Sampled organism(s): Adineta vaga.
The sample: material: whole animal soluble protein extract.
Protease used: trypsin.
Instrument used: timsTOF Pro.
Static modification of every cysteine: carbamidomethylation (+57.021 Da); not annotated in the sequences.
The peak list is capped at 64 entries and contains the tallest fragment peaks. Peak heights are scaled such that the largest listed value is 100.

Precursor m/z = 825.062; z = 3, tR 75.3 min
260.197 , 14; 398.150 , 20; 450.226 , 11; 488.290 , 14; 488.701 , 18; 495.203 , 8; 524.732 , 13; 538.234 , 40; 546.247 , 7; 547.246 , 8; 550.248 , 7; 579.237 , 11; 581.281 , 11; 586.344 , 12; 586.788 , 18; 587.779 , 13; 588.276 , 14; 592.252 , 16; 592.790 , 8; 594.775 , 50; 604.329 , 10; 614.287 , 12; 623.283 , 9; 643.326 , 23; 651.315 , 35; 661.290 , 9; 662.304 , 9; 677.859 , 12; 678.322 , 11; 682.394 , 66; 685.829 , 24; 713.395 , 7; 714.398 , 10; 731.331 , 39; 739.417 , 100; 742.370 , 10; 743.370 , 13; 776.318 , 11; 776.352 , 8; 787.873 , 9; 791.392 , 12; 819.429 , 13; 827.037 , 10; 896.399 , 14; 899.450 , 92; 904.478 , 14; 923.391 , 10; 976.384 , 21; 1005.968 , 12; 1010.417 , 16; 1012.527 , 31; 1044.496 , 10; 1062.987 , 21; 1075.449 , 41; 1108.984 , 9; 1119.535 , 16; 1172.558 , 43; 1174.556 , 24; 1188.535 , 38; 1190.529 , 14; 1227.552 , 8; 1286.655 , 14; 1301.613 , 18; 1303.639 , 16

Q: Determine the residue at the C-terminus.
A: K (lysine).

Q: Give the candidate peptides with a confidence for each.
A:
1) EHMPPPGDDVLICICGPPPMIK [0.99]

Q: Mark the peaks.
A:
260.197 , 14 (y2); 398.150 , 20 (b3); 450.226 , 11 (y8++); 488.290 , 14 (y4); 488.701 , 18 (b9++); 495.203 , 8 (b4); 524.732 , 13 (none); 538.234 , 40 (b10++); 546.247 , 7 (none); 547.246 , 8 (none); 550.248 , 7 (none); 579.237 , 11 (none); 581.281 , 11 (none); 586.344 , 12 (none); 586.788 , 18 (y10++); 587.779 , 13 (none); 588.276 , 14 (none); 592.252 , 16 (b5); 592.790 , 8 (none); 594.775 , 50 (b11++); 604.329 , 10 (none); 614.287 , 12 (none); 623.283 , 9 (none); 643.326 , 23 (y11++); 651.315 , 35 (b12++); 661.290 , 9 (none); 662.304 , 9 (none); 677.859 , 12 (none); 678.322 , 11 (none); 682.394 , 66 (y6); 685.829 , 24 (none); 713.395 , 7 (none); 714.398 , 10 (none); 731.331 , 39 (b13++); 739.417 , 100 (y7); 742.370 , 10 (none); 743.370 , 13 (none); 776.318 , 11 (none); 776.352 , 8 (none); 787.873 , 9 (b14++); 791.392 , 12 (none); 819.429 , 13 (none); 827.037 , 10 (none); 896.399 , 14 (b16++); 899.450 , 92 (y8); 904.478 , 14 (none); 923.391 , 10 (none); 976.384 , 21 (b9); 1005.968 , 12 (none); 1010.417 , 16 (none); 1012.527 , 31 (y9); 1044.496 , 10 (none); 1062.987 , 21 (none); 1075.449 , 41 (b10); 1108.984 , 9 (none); 1119.535 , 16 (none); 1172.558 , 43 (y10); 1174.556 , 24 (none); 1188.535 , 38 (b11); 1190.529 , 14 (none); 1227.552 , 8 (none); 1286.655 , 14 (none); 1301.613 , 18 (b12); 1303.639 , 16 (none)